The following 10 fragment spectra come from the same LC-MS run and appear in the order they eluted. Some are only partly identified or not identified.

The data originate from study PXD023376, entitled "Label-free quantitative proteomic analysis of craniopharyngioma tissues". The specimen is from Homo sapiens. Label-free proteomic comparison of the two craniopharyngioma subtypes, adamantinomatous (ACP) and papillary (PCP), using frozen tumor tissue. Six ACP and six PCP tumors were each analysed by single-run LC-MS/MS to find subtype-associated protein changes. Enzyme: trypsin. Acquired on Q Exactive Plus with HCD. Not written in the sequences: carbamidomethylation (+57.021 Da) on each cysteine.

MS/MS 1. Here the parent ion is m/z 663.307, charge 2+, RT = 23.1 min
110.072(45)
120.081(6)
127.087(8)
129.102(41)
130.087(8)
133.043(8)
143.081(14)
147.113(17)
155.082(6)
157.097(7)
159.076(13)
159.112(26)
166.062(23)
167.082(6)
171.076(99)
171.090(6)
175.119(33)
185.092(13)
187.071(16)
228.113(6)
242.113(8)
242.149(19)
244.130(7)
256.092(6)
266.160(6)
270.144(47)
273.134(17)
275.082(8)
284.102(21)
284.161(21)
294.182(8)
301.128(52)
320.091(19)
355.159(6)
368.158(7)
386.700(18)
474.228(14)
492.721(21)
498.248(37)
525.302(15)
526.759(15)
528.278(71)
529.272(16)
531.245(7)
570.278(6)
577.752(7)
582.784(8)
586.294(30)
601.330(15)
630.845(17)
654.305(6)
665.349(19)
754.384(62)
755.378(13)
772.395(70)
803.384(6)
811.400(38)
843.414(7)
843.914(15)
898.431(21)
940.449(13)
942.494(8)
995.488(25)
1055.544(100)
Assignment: GESGPSGPAGPT[Formyl]GAR, 85%
Fragment ions: a2 at 159.076; y1 at 175.119; b2 at 187.071; int SGP at 242.113; b3-H2O at 256.092; int AGPT[Formyl] at 355.159; y11^2 at 498.248; y12^2 at 526.759; y5 at 529.272; y13^2 at 570.278; y6 at 586.294; p-H2O^2 at 654.305; y8 at 754.384; y9 at 811.400; y10 at 898.431; y11 at 995.488

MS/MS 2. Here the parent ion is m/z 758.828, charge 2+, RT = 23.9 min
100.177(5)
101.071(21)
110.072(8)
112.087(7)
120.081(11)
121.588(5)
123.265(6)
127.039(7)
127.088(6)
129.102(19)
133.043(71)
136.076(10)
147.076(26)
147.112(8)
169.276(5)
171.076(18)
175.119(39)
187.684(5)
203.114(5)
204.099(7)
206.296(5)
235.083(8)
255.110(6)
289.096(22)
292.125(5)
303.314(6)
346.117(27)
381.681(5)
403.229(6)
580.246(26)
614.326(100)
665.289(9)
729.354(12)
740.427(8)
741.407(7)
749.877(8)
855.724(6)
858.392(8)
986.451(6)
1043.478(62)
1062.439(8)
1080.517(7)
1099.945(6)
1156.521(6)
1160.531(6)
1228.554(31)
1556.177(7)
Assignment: GACGQGQEDPNS[Formyl]LR, 85%
Fragment ions: a2 at 101.071; immonium R-NH3 at 112.087; immonium C(cam) at 133.043; y1 at 175.119; b3 at 289.096; b4 at 346.117; y3 at 403.229; y5 at 614.326; y6 at 729.354; y7 at 858.392; y8 at 986.451; y9 at 1043.478; y11 at 1228.554

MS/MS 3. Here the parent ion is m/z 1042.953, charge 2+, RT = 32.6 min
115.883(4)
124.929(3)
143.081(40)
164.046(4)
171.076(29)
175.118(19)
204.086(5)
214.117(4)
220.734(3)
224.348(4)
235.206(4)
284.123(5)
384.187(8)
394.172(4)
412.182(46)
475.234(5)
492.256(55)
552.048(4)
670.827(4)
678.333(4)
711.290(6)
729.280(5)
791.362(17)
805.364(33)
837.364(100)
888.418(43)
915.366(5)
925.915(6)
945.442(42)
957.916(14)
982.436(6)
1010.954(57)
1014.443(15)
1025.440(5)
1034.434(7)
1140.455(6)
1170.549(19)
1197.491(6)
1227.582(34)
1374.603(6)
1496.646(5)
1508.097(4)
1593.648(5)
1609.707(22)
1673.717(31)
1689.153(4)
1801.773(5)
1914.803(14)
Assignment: GP[Oxidation]P[Oxidation]GAP[Oxidation]GEM[Oxidation]GPQGPP[Oxidation]GEP[Oxidation]GFR, 75%
Fragment ions: a2 at 143.081; b2 at 171.076; y1 at 175.118; b3 at 284.123; a5 at 384.187; b5-H2O at 394.172; b5 at 412.182; y4-NH3 at 475.234; y4 at 492.256; b8 at 711.290; y7 at 791.362; y16-CH4SO^2 at 805.364; y16^2 at 837.364; y8 at 888.418; y19-CH4SO^2 at 925.915; y9 at 945.442; y19^2 at 957.916; y20-CH4SO^2 at 982.436; p-CH4SO^2 at 1010.954; y20^2 at 1014.443; p-NH3^2 at 1034.434; b12 at 1140.455; y11 at 1170.549; b13 at 1197.491; y12 at 1227.582; y13 at 1374.603; b17 at 1593.648; y16 at 1673.717; y18 at 1801.773; y19 at 1914.803

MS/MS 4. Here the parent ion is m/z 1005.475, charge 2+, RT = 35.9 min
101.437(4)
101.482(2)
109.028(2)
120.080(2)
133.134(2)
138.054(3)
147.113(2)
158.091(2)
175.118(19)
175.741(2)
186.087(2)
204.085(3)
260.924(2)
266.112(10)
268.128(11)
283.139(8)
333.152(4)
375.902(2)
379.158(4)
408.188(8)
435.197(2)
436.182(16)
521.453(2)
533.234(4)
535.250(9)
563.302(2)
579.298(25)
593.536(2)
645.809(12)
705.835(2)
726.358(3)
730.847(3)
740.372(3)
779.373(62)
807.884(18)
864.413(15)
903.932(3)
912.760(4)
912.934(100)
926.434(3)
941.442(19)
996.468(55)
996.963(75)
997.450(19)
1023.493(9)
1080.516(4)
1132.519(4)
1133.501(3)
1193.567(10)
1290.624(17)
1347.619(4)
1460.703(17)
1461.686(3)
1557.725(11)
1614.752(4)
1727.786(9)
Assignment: QGPP[Oxidation]GPP[Oxidation]GPP[Oxidation]GPP[Oxidation]SFP[Oxidation]GPHR, 65% / QGPP[Oxidation]GPP[Oxidation]GPP[Oxidation]GP[Oxidation]PSFP[Oxidation]GPHR, 5%
The doubt is over which residue is modified.
Fragment ions, taking the likeliest candidate: immonium F at 120.080; a2 at 158.091; y1 at 175.118; b2 at 186.087; b3-NH3 at 266.112; int GPP[Oxidation] at 268.128; b3 at 283.139; b4-NH3 at 379.158; b5-H2O at 435.197; b5-NH3 at 436.182; b6-NH3 at 533.234; int PP[Oxidation]GPP[Oxidation]G at 535.250; y5 at 579.298; y12^2 at 645.809; y6 at 726.358; y14^2 at 730.847; y15^2 at 779.373; y16^2 at 807.884; y17^2 at 864.413; y18-H2O^2 at 903.932; y18^2 at 912.934; y8 at 926.434; y19^2 at 941.442; p-H2O^2 at 996.468; p-NH3^2 at 996.963; y9 at 1023.493; y10 at 1080.516; y11 at 1193.567; y12 at 1290.624; y13 at 1347.619; y14 at 1460.703; y15 at 1557.725; y16 at 1614.752; y17 at 1727.786

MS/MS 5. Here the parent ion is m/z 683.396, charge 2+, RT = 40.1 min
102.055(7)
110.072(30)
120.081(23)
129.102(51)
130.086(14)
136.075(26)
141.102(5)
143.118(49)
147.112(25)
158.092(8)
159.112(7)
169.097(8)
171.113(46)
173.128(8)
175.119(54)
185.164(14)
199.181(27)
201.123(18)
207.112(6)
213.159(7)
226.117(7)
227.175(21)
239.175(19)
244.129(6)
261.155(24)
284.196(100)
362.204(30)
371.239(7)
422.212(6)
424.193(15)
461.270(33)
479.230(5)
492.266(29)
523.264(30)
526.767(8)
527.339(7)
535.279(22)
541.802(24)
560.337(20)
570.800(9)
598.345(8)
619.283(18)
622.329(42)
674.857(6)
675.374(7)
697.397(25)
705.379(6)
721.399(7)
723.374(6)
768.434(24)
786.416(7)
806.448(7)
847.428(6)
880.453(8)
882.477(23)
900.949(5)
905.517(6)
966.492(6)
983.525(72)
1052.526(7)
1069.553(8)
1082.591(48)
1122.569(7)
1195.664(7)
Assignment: GLIVTNAHVVTNK, 99%
Fragment ions: immonium H at 110.072; y1-H2O at 129.102; y1-NH3 at 130.086; a2 at 143.118; y1 at 147.112; b2 at 171.113; int VT-CO at 173.128; int IV-CO at 185.164; int LI-CO at 199.181; int VT at 201.123; int IV at 213.159; int LI at 227.175; y2-NH3 at 244.129; y2 at 261.155; b3 at 284.196; y3 at 362.204; int NAHV at 422.212; int TNAH at 424.193; y4 at 461.270; y9^2 at 492.266; y10^2 at 541.802; y5 at 560.337; y6 at 697.397; y7 at 768.434; b8 at 806.448; y8 at 882.477; b9 at 905.517; y9-NH3 at 966.492; y9 at 983.525; y10 at 1082.591

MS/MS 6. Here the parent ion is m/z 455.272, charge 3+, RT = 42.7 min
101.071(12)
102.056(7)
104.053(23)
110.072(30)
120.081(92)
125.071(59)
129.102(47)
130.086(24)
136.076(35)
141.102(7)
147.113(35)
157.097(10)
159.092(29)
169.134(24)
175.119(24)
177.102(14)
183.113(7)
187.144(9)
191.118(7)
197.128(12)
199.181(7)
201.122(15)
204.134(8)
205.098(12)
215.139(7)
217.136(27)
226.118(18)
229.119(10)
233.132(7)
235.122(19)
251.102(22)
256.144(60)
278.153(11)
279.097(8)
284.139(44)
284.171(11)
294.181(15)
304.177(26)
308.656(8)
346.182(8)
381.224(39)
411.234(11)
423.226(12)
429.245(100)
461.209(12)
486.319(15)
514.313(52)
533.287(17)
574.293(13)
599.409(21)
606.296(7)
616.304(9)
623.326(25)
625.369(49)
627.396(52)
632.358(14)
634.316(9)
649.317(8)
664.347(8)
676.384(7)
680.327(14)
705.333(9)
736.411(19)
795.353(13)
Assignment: RFPLLINQPHK with an M+1 precursor, 99%
Fragment ions: immonium Q at 101.071; immonium H at 110.072; immonium F at 120.081; y1-H2O at 129.102; y1-NH3 at 130.086; y1 at 147.113; y3^2 at 191.118; y2 at 284.171; b2 at 304.177; y3 at 381.224; a4 at 486.319; b4 at 514.313; y5-NH3 at 606.296; y5 at 623.326; b5 at 627.396; y6 at 736.411

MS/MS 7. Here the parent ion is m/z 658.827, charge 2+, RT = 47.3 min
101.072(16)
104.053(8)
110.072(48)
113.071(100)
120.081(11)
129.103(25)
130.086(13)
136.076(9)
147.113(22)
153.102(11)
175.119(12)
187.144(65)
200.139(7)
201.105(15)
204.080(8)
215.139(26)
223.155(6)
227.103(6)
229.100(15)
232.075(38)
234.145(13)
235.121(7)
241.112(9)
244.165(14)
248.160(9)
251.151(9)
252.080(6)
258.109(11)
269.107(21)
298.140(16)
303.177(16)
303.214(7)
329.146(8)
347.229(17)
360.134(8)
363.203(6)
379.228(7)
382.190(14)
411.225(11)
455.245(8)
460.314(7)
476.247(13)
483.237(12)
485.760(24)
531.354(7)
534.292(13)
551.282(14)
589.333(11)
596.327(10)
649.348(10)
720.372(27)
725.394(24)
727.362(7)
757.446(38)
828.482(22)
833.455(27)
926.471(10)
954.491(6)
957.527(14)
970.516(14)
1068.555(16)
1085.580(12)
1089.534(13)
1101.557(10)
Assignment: [Carbamyl]-GMQEAPEAILSK, 80%
Fragment ions: immonium Q at 101.072; immonium M at 104.053; y1-H2O at 129.103; y1-NH3 at 130.086; y1 at 147.113; a2 at 204.080; b2 at 232.075; y2 at 234.145; int EAP at 298.140; int QEA at 329.146; y3 at 347.229; b3 at 360.134; y7^2 at 379.228; int PEAI at 411.225; y4 at 460.314; y5 at 531.354; y10-H2O^2 at 534.292; y7 at 757.446; y8 at 828.482; y9 at 957.527; y10-NH3 at 1068.555; y10 at 1085.580

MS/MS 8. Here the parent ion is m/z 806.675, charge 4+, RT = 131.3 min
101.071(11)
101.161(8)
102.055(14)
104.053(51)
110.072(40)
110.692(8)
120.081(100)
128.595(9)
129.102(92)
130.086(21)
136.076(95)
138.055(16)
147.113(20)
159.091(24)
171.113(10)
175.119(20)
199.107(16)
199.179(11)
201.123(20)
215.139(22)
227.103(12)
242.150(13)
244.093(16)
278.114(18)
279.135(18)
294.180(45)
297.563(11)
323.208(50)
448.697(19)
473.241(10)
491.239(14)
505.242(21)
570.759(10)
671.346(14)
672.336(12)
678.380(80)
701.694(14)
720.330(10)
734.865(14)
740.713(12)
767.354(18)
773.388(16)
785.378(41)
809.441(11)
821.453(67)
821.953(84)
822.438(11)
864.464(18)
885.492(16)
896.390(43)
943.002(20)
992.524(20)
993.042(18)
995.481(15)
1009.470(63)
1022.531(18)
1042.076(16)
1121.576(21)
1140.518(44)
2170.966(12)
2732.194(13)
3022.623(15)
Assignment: MPSHNTVELMVVDKPPKPSLSAWPSTVFK with an M+1 precursor, 90%
Fragment ions: immonium E at 102.055; immonium M at 104.053; immonium H at 110.072; immonium F at 120.081; y1-H2O at 129.102; y1-NH3 at 130.086; y1 at 147.113; immonium W at 159.091; int TV at 201.123; b4^2 at 227.103; y2 at 294.180; int KPP at 323.208; b8^2 at 448.697; int VELM at 473.241; b9^2 at 505.242; b10^2 at 570.759; y6 at 678.380; b7 at 767.354; y15^2 at 821.453; y15^2 iso1 at 821.953; y7 at 864.464; y16^2 at 885.492; b8 at 896.390; y17^2 at 943.002; b18-NH3^2 at 992.524; b9 at 1009.470; y9 at 1022.531; y19^2 at 1042.076; b10 at 1140.518

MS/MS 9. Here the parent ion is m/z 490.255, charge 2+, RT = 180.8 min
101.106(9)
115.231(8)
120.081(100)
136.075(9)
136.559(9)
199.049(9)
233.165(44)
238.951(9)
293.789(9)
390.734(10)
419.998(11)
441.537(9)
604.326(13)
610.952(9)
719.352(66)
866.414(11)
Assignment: MAATRCLR with an M+1 precursor, 60%
Fragment ions: y4 at 604.326

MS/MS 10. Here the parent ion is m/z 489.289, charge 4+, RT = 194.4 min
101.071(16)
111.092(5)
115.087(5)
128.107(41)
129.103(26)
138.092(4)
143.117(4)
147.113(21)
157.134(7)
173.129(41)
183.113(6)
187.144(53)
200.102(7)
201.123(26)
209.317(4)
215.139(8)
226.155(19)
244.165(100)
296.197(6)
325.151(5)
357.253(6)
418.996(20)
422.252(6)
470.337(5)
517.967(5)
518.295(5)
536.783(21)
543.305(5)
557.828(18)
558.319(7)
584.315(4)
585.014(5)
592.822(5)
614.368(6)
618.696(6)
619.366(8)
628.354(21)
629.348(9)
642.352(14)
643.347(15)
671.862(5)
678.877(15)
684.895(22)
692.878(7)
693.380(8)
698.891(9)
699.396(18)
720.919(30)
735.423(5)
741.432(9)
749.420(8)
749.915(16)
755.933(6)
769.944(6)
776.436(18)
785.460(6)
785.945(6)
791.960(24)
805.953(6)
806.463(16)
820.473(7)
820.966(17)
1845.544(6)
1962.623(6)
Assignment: KALGITLIKGIDEGPEGLK with an M+2 precursor, 90%
Fragment ions: y1-H2O at 129.103; y1 at 147.113; b2-NH3 at 183.113; b3-NH3 at 296.197; y17^3 at 585.014; y12^2 at 628.354; y13^2 at 684.895; y14^2 at 735.423; y15^2 at 791.960; y16^2 at 820.473